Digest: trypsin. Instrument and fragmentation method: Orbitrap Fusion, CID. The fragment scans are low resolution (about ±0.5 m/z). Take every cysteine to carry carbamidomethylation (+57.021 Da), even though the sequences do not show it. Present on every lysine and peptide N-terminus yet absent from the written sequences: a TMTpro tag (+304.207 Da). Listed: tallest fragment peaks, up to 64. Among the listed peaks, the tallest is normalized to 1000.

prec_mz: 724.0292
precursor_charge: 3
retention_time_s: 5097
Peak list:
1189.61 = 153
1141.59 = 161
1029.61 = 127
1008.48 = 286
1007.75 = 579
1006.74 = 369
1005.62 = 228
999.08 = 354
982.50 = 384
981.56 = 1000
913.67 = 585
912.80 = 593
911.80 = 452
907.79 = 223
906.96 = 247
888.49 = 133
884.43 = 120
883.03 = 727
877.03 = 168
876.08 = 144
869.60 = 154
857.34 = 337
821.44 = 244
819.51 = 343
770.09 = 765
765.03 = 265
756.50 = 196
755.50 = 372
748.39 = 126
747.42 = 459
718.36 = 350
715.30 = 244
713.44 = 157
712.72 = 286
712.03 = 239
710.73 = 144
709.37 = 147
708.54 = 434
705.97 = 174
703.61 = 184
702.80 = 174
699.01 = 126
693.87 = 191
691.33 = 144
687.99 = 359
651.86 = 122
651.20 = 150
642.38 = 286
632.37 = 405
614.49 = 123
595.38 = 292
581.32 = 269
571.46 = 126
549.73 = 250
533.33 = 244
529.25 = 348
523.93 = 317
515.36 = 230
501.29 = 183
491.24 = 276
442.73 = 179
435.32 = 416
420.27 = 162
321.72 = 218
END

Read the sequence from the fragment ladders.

Neutral mass 2169.066 Da (precursor m/z 724.0292, 3+).

y series, reading in from the C-terminus, initial value water plus a proton (19.018):
y ion 420.27: +401.25 = an unresolved gap
y ion 533.33: +113.06 = L/I
y ion 632.37: +99.04 = V
y ion 747.42: +115.05 = D
y ion 884.43: +137.01 = H
y ion 981.56: +97.13 = P
y ion 1141.59: +160.03 = C(+57.02)
MH+ exceeds the last y ion by 1028.48, corresponding to an unresolved gap

b-ion series, N-terminus onward, starting at 1.007 (a proton):
b2 529.25: +528.24 = a mass that would fit H + S, after taking off the terminal +304.21
b3 642.38: +113.13 = L/I
b4 755.50: +113.12 = L/I
b5 869.60: +114.10 = N
b6 1029.61: +160.01 = C(+57.02)
b7 1189.61: +160.00 = C(+57.02)

So far the sequence reads {528.24}LLNCCPHDVL{401.25}, with masses in place of the unread parts. Mass does not tell L from I, so L stands for either.

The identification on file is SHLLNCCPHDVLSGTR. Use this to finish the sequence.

528.24: (+304.21)-SH, 528.298 by calculation
401.25: SGTR, 401.202 by calculation
Peptide mass: 2169.074 Da (calculated).

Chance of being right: 0.99
Ions assigned:
| m/z | ion |
|---|---|
| 321.72 | b(3) 2+ |
| 420.27 | y(4) |
| 435.32 | b(5) 2+ |
| 442.73 | y(8) 2+ |
| 491.24 | y(9) 2+ |
| 501.29 | a(2) |
| 515.36 | b(6) 2+ or y(5)-H2O |
| 529.25 | b(2) |
| 533.33 | y(5) |
| 571.46 | y(10) 2+ |
| 595.38 | b(7) 2+ |
| 632.37 | y(6) |
| 642.38 | b(3) |
| 651.20 | y(11) 2+ |
| 708.54 | y(12) 2+ |
| 718.36 | precursor-H2O 3+ |
| 747.42 | y(7) |
| 748.39 | y(7) 13C |
| 755.50 | b(4) |
| 756.50 | b(4) 13C |
| 765.03 | y(13) 2+ |
| 770.09 | b(10) 2+ |
| 819.51 | b(11) 2+ |
| 821.44 | y(14) 2+ |
| 869.60 | b(5) |
| 876.08 | b(12) 2+ |
| 884.43 | y(8) |
| 981.56 | y(9) |
| 982.50 | y(9) 13C |
| 1029.61 | b(6) |
| 1141.59 | y(10) |
| 1189.61 | b(7) |